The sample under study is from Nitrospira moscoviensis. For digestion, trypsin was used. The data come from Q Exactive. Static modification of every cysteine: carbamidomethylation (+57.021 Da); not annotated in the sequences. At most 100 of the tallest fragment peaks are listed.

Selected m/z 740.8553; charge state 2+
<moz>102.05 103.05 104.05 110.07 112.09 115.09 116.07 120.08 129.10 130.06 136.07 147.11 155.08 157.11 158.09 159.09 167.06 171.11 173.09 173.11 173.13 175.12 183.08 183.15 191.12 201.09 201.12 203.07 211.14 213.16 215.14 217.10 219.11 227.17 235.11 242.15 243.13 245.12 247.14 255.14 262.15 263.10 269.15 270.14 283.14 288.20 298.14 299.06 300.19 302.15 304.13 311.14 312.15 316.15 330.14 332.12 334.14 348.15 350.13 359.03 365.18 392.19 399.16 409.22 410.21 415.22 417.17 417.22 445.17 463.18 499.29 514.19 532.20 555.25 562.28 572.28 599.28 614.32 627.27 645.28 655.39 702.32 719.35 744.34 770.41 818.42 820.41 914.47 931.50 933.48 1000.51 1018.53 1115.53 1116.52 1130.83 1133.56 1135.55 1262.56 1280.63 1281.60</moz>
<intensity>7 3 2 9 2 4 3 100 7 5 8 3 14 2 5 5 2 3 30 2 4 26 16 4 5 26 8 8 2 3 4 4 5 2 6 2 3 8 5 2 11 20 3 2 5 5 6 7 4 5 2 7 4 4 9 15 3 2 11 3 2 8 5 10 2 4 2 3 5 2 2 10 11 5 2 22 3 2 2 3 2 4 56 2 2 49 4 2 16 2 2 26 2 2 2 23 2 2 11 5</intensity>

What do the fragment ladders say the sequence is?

The precursor at m/z 740.8553, charge 2+, has a neutral mass of 1479.696 Da.

We read the y series from the C-terminus, starting from water plus a proton (19.018):
y1 175.12: +156.10 = R
y2 262.15: +87.03 = S
y3 409.22: +147.07 = F
y4 572.28: +163.06 = Y
y5 719.35: +147.07 = F
y6 818.42: +99.07 = V
y7 931.50: +113.08 = L/I
y8 1018.53: +87.03 = S
y9 1133.56: +115.03 = D
y10 1280.63: +147.07 = F
How far from the last y ion to MH+? 200.07 = a gap that could be A + E

Starting from a proton (1.007), the b series reads from the N-terminus:
b2 201.09: +200.08 = a gap that could be A + E
b3 348.15: +147.06 = F
b4 463.18: +115.03 = D

Result: [200.08]FDSLVFYFSR, incomplete where a mass is shown. Mass does not tell L from I, so L stands for either.

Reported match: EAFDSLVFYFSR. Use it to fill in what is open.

200.08 = EA (calculated 200.080)
Total: 1479.703 Da calculated, 1479.696 Da from the precursor.

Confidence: very high
Peak assignments: {"a1": 102.05, "R-NH3 immonium": 112.09, "F immonium": 120.08, "Y immonium": 136.07, "y1-H2O": 157.11, "y1-NH3": 158.09, "a2": 173.09, "internal SL-CO": 173.13, "y1": 175.12, "b2-H2O": 183.08, "internal AF-CO": 191.12, "b2": 201.09, "internal SL": 201.12, "internal DS": 203.07, "internal LV": 213.16, "internal FS-H2O": 217.10, "internal AF": 219.11, "internal FS": 235.11, "y2-NH3": 245.12, "internal VF": 247.14, "y2": 262.15, "internal FD": 263.10, "internal FY-CO": 283.14, "internal DSL-H2O": 298.14, "internal SLV": 300.19, "internal FY": 311.14, "internal DSL": 316.15, "b3-H2O": 330.14, "internal FDS-H2O": 332.12, "internal AFD": 334.14, "b3": 348.15, "internal FDS": 350.13, "y3-NH3": 392.19, "y3": 409.22, "internal DSLV": 415.22, "b4-H2O": 445.17, "b4": 463.18, "b5-H2O": 532.20, "y4-NH3": 555.25, "y4": 572.28, "b6-H2O": 645.28, "y5-NH3": 702.32, "y5": 719.35, "y6": 818.42, "y7-NH3": 914.47, "y7": 931.50, "y8": 1018.53, "y9-NH3": 1116.52, "y9": 1133.56, "y10": 1280.63}